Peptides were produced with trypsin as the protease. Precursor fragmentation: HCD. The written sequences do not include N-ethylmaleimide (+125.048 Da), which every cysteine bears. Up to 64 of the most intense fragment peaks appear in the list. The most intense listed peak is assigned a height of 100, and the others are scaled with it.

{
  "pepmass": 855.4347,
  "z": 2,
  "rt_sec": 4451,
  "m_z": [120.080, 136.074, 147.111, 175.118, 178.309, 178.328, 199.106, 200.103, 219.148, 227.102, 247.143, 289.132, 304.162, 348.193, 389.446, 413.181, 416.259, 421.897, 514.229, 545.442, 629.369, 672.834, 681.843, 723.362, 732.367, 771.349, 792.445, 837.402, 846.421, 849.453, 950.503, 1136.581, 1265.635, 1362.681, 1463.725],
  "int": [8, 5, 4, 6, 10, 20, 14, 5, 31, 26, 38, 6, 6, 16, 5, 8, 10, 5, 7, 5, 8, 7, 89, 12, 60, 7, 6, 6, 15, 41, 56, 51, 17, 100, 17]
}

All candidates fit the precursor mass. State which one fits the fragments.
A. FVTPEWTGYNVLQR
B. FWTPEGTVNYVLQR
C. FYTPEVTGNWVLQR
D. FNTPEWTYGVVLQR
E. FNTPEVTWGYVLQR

Answer: A

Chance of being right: 0.99
Fragment annotation:
m/z 120.080: imm F
m/z 136.074: imm Y
m/z 175.118: y(1)
m/z 199.106: int(TP)
m/z 219.148: a(2)
m/z 227.102: int(PE)
m/z 247.143: b(2)
m/z 348.193: b(3)
m/z 413.181: int(PEW)
m/z 416.259: y(3)
m/z 514.229: int(TPEW)
m/z 629.369: y(5)
m/z 672.834: y(11)-H2O^2+
m/z 681.843: y(11)^2+
m/z 723.362: y(12)-H2O^2+
m/z 732.367: y(12)^2+
m/z 792.445: y(6)
m/z 846.421: precursor-H2O^2+
m/z 849.453: y(7)
m/z 950.503: y(8)
m/z 1136.581: y(9)
m/z 1265.635: y(10)
m/z 1362.681: y(11)
m/z 1463.725: y(12)